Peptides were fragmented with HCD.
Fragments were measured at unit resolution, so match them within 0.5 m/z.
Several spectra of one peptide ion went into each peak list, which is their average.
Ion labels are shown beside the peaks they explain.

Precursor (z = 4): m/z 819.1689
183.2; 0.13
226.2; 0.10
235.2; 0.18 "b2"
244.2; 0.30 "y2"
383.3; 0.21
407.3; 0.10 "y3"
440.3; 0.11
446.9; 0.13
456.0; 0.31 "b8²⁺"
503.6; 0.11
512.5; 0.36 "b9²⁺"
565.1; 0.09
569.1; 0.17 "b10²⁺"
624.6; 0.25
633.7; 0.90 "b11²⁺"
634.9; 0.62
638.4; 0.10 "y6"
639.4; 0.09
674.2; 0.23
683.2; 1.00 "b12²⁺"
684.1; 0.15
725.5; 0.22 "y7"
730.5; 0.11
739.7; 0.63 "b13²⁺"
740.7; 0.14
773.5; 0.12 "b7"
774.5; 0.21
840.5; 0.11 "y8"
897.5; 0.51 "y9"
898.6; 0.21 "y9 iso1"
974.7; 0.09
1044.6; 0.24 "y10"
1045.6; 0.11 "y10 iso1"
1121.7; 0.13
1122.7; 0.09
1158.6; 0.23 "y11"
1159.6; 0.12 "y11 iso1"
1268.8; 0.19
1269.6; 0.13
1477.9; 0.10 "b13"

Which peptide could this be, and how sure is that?
HPQSLPIHLIEVLPLGDGAQNFGDSSGSYPK 0.99